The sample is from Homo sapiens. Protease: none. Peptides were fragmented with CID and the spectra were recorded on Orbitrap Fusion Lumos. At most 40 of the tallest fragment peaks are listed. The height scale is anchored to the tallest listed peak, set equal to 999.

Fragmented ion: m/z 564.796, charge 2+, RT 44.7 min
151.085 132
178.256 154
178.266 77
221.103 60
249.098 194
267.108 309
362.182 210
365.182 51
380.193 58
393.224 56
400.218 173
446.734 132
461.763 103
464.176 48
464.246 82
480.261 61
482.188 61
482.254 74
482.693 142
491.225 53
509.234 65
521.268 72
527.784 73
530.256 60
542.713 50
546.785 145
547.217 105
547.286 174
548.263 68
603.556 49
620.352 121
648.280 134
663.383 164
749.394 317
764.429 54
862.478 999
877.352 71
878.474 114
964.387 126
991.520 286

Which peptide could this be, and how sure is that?
HEIENLRAF (99%)

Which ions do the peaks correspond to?
b2-H2O: 249.10
b2: 267.11
b3-H2O: 362.18
b3: 380.19
y3: 393.22
b7^2+: 446.73
b8^2+: 482.25
b4-H2O: 491.23
b4: 509.23
y5: 620.35
y6: 749.39
y7: 862.48
y8: 991.52

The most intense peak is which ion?
m/z 862.478 is y7: the last 7 residues (IENLRAF), charge 1+.

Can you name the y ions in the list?
y3, y5, y6, y7 and y8.

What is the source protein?
Inverted formin-2 (INF2, Q27J81), residues 683 to 691.

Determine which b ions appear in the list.
b2, b3, b4, b7 and b8.